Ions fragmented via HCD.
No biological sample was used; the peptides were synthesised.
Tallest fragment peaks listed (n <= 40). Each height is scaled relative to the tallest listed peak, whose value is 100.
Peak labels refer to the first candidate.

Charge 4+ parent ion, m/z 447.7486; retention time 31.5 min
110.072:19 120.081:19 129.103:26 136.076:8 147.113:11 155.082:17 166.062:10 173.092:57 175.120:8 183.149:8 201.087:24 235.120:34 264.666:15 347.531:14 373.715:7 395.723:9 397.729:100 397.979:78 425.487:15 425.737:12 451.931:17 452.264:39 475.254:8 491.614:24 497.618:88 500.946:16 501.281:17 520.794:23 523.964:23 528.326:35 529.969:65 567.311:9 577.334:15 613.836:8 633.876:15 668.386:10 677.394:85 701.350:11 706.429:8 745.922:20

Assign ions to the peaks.
mz,ion
175.120,y1
395.723,y6²⁺
452.264,y7²⁺
520.794,y8²⁺
347.531,y8³⁺
577.334,y9²⁺
633.876,y10²⁺
677.394,y11²⁺
451.931,y11³⁺
745.922,y12²⁺
497.618,y12³⁺
529.969,y13³⁺
397.729,y13⁴⁺
201.087,b2
668.386,y11-H2O²⁺
173.092,a2
235.120,int. PH
110.072,imm H
397.979,y13⁴⁺ 13C

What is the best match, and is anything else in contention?
AEPHSLLHLSRLC[+57.0215]VR - 99%